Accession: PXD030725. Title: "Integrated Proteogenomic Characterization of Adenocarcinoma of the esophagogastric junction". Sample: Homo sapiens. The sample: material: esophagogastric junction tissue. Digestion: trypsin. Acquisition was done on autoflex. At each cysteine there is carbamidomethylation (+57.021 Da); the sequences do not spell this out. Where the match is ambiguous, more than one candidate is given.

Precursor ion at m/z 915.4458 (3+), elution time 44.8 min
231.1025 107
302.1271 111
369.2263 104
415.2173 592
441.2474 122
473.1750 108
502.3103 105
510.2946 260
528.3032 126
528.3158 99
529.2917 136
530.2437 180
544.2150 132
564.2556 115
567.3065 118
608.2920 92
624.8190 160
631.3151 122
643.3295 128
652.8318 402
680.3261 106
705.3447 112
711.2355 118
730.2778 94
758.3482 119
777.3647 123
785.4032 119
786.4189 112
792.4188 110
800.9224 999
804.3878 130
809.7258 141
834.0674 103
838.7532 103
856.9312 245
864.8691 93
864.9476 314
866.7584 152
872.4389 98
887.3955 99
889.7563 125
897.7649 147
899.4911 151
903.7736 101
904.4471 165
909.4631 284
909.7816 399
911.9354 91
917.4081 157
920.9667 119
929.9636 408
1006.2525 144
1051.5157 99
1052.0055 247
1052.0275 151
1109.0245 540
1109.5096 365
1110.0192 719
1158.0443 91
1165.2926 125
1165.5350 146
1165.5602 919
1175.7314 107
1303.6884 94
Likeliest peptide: ETAILDDEEQPTVGGGPHLGVYPGHR (90%)
Calculated monoisotopic mass: 2743.3202 Da | Mass error: -1.7 ppm | Matched intensity: 40% | Cleavages seen: 9 of 25 | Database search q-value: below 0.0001 | Protein: Tensin-2 (TNS2, Q63HR2) | Position in protein: 560-585 | Protein's organism: Homo sapiens
Fragment annotation:
231.1025 107 unknown
302.1271 111 unknown
369.2263 104 unknown
415.2173 592 b4
441.2474 122 unknown
473.1750 108 unknown
502.3103 105 unknown
510.2946 260 b5-H2O
528.3032 126 b5
528.3158 99 unknown
529.2917 136 unknown
530.2437 180 unknown
544.2150 132 unknown
564.2556 115 unknown
567.3065 118 unknown
608.2920 92 unknown
624.8190 160 unknown
631.3151 122 unknown
643.3295 128 b6
652.8318 402 unknown
680.3261 106 unknown
705.3447 112 unknown
711.2355 118 unknown
730.2778 94 unknown
758.3482 119 b7
777.3647 123 unknown
785.4032 119 y7
786.4189 112 unknown
792.4188 110 y16-NH3^2+
800.9224 999 y16^2+
804.3878 130 unknown
809.7258 141 unknown
834.0674 103 unknown
838.7532 103 y24^3+
856.9312 245 unknown
864.8691 93 unknown
864.9476 314 y17^2+
866.7584 152 unknown
872.4389 98 unknown
887.3955 99 b8
889.7563 125 unknown
897.7649 147 unknown
899.4911 151 unknown
903.7736 101 unknown
904.4471 165 unknown
909.4631 284 unknown
909.7816 399 precursor-NH3^3+
911.9354 91 unknown
917.4081 157 unknown
920.9667 119 y18-NH3^2+
929.9636 408 unknown
1006.2525 144 unknown
1051.5157 99 y20^2+
1052.0055 247 unknown
1052.0275 151 unknown
1109.0245 540 y21^2+
1109.5096 365 unknown
1110.0192 719 unknown
1158.0443 91 unknown
1165.2926 125 unknown
1165.5350 146 unknown
1165.5602 919 y22^2+
1175.7314 107 unknown
1303.6884 94 unknown